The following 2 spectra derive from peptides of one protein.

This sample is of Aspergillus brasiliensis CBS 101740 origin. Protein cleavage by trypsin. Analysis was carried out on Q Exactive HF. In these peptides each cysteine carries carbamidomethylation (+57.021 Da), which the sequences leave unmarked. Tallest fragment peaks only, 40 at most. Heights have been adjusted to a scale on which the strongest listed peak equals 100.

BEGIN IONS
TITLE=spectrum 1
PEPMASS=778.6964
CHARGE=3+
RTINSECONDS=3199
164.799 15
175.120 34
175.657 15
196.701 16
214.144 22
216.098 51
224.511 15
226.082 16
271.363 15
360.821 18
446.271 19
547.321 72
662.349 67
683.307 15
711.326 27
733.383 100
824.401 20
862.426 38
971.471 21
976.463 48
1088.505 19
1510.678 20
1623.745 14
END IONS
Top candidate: TNNPFHIFNGSENEADTGITR
Match probability: 99%
Alternative assignments: -
Matched peaks: y1+ 175.12 | b2+ 216.10 | y4+ 446.27 | y5+ 547.32 | y6+ 662.35 | b6+ 711.33 | y7+ 733.38 | b7+ 824.40 | y8+ 862.43 | b8+ 971.47 | y9+ 976.46 | y10-NH3+ 1088.51 | y14+ 1510.68 | y15+ 1623.75

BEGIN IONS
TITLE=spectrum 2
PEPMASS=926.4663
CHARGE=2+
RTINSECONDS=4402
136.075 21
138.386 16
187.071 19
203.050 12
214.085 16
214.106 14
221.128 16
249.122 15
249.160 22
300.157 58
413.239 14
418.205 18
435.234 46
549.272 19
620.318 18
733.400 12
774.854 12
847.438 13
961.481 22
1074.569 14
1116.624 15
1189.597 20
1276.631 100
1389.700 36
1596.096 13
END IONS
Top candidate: GELYISDLNNIANPYR
Match probability: 99%
Alternative assignments: -
Matched peaks: imm(Y) 136.08 | b2+ 187.07 | b3+ 300.16 | y3-NH3+ 418.21 | y3+ 435.23 | y4+ 549.27 | y5+ 620.32 | y6+ 733.40 | y7+ 847.44 | y8+ 961.48 | y9+ 1074.57 | y10+ 1189.60 | y11+ 1276.63 | y12+ 1389.70

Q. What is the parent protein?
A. Protein transport protein SEC31 (ASPBRDRAFT_39048, A0A1L9UYA8).

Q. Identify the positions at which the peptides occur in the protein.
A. GELYISDLNNIANPYR (143-158), TNNPFHIFNGSENEADTGITR (538-558).

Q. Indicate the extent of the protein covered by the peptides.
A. 37 of 1269 residues (3%).